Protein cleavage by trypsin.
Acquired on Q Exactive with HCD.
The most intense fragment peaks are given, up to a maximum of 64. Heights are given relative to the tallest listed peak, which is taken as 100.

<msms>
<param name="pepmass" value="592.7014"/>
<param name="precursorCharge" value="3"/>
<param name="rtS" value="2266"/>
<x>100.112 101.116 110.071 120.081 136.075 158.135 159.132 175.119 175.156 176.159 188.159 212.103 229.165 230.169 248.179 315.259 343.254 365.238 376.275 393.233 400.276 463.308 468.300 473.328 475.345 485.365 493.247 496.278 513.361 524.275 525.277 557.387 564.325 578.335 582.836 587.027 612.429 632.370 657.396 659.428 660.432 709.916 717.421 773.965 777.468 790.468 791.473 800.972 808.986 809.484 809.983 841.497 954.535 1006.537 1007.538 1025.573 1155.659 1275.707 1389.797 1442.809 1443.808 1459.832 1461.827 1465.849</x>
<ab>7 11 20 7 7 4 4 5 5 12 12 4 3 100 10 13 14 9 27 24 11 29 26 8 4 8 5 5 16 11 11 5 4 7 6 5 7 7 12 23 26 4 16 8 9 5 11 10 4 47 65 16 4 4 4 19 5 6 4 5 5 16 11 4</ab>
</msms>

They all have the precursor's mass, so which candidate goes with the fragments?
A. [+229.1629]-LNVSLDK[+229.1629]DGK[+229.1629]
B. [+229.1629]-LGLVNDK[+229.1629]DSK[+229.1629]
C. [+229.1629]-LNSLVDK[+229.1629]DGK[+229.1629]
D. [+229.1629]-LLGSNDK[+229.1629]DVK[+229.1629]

Answer: B ([+229.1629]-LGLVNDK[+229.1629]DSK[+229.1629]).

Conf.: very strong
Labelled peaks: 230.169 cleaved tag; 315.259 a1+; 343.254 b1+; 376.275 y1+; 400.276 b2+; 463.308 y2+; 468.300 y4++; 485.365 a3+; 513.361 b3+; 578.335 y3+; 582.836 y6++; 587.027 p-NH3+++; 612.429 b4+; 632.370 y7++; 657.396 b8++; 717.421 y9++; 841.497 b6+